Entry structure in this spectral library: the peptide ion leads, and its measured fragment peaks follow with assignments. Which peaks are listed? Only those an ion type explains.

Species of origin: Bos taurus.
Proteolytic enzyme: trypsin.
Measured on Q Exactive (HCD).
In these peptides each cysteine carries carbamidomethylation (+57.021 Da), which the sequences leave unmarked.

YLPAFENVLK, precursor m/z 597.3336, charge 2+
141.102=14 = int. PA-CO
147.113=16 = y1
169.097=19 = int. PA
249.160=60 = a2
260.196=11 = y2
277.155=12 = b2
459.259=100 = y8++
602.346=9 = y5
658.322=13 = int. PAFENV
749.423=34 = y6
820.459=28 = y7
917.509=60 = y8
Confidence: firm, 99%

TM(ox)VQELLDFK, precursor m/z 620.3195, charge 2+
147.113=56 = y1
185.093=25 = b2-CH4SO
249.090=100 = b2
294.181=55 = y2
635.372=27 = y5
764.417=27 = y6
875.456=21 = y7-NH3
991.542=100 = y8
Confidence: firm, 99%